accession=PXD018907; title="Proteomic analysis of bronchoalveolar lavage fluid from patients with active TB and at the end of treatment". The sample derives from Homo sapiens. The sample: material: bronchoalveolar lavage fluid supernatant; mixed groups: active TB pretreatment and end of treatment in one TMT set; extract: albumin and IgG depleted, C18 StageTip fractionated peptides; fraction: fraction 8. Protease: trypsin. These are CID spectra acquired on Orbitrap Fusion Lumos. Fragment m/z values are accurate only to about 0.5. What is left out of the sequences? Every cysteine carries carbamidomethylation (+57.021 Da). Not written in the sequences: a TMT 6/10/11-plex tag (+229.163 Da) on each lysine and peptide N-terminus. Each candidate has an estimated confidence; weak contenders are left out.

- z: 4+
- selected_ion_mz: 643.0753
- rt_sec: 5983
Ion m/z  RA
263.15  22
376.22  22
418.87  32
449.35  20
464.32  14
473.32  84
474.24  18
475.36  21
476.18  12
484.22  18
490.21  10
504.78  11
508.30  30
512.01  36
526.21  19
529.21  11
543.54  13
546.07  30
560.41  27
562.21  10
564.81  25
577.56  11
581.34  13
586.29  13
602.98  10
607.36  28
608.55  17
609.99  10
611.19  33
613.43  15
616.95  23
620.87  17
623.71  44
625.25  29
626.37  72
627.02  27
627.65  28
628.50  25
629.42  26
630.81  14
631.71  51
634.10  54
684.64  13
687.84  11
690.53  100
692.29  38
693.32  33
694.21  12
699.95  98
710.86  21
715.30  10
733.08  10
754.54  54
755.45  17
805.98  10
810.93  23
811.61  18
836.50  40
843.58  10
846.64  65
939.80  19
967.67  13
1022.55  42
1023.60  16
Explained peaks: 376.22 y1; 473.32 y2; 474.24 y2+i; 529.21 b3; 692.29 b4; 710.86 y10^2; 754.54 y11^2; 810.93 y12^2; 846.64 y13^2; 939.80 y14^2; 967.67 b15^2
Suggested sequence: GNQYWALSGYDILQGYPK + a calcium ion in place of two protons (+37.947 Da) (site open) (confidence 90%)
Taxon: Homo sapiens | Measured neutral mass: 2568.272 Da